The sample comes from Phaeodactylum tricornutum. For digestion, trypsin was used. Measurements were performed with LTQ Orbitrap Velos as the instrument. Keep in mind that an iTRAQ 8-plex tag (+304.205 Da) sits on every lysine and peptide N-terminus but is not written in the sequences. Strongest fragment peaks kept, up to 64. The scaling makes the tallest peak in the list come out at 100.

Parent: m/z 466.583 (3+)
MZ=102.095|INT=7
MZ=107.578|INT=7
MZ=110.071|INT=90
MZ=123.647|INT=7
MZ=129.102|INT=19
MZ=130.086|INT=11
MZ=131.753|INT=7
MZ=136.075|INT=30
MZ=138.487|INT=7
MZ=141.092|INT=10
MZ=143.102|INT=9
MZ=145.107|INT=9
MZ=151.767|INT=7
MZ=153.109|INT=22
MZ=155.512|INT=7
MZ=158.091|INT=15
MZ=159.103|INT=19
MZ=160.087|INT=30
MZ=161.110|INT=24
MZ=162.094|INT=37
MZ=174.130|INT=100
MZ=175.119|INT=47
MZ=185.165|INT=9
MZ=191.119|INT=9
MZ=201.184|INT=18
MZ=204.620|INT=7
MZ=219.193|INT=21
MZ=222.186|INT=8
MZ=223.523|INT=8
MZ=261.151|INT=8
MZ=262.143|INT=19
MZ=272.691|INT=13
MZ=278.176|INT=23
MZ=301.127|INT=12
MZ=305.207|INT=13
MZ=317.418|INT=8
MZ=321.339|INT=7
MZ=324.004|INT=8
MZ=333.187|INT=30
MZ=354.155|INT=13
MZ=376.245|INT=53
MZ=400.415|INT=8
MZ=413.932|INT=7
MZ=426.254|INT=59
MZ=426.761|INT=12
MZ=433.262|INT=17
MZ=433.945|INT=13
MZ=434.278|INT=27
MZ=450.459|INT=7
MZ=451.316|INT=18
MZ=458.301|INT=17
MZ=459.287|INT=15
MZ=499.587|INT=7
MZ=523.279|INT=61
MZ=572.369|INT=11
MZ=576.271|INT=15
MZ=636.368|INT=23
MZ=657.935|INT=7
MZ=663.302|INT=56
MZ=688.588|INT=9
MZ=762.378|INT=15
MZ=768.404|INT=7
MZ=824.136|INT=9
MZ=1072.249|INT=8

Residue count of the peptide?
A total of 11 residues.

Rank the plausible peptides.
AM(+15.99)IVSGADGTR (confidence 99%)

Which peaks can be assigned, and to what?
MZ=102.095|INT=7 [unassigned]
MZ=107.578|INT=7 [unassigned]
MZ=110.071|INT=90 [unassigned]
MZ=123.647|INT=7 [unassigned]
MZ=129.102|INT=19 [unassigned]
MZ=130.086|INT=11 [unassigned]
MZ=131.753|INT=7 [unassigned]
MZ=136.075|INT=30 [unassigned]
MZ=138.487|INT=7 [unassigned]
MZ=141.092|INT=10 [unassigned]
MZ=143.102|INT=9 [unassigned]
MZ=145.107|INT=9 [unassigned]
MZ=151.767|INT=7 [unassigned]
MZ=153.109|INT=22 [unassigned]
MZ=155.512|INT=7 [unassigned]
MZ=158.091|INT=15 [y1-NH3]
MZ=159.103|INT=19 [unassigned]
MZ=160.087|INT=30 [unassigned]
MZ=161.110|INT=24 [unassigned]
MZ=162.094|INT=37 [unassigned]
MZ=174.130|INT=100 [unassigned]
MZ=175.119|INT=47 [y1]
MZ=185.165|INT=9 [unassigned]
MZ=191.119|INT=9 [unassigned]
MZ=201.184|INT=18 [unassigned]
MZ=204.620|INT=7 [unassigned]
MZ=219.193|INT=21 [unassigned]
MZ=222.186|INT=8 [unassigned]
MZ=223.523|INT=8 [unassigned]
MZ=261.151|INT=8 [unassigned]
MZ=262.143|INT=19 [unassigned]
MZ=272.691|INT=13 [unassigned]
MZ=278.176|INT=23 [unassigned]
MZ=301.127|INT=12 [unassigned]
MZ=305.207|INT=13 [unassigned]
MZ=317.418|INT=8 [unassigned]
MZ=321.339|INT=7 [unassigned]
MZ=324.004|INT=8 [unassigned]
MZ=333.187|INT=30 [y3]
MZ=354.155|INT=13 [unassigned]
MZ=376.245|INT=53 [b1]
MZ=400.415|INT=8 [unassigned]
MZ=413.932|INT=7 [unassigned]
MZ=426.254|INT=59 [unassigned]
MZ=426.761|INT=12 [unassigned]
MZ=433.262|INT=17 [unassigned]
MZ=433.945|INT=13 [unassigned]
MZ=434.278|INT=27 [unassigned]
MZ=450.459|INT=7 [unassigned]
MZ=451.316|INT=18 [unassigned]
MZ=458.301|INT=17 [unassigned]
MZ=459.287|INT=15 [b2-CH4SO]
MZ=499.587|INT=7 [unassigned]
MZ=523.279|INT=61 [b2]
MZ=572.369|INT=11 [b3-CH4SO]
MZ=576.271|INT=15 [y6]
MZ=636.368|INT=23 [b3]
MZ=657.935|INT=7 [unassigned]
MZ=663.302|INT=56 [y7]
MZ=688.588|INT=9 [unassigned]
MZ=762.378|INT=15 [y8]
MZ=768.404|INT=7 [unassigned]
MZ=824.136|INT=9 [unassigned]
MZ=1072.249|INT=8 [unassigned]

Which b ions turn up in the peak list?
b1, b2 and b3.

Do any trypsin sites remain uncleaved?
Missed cleavages: none.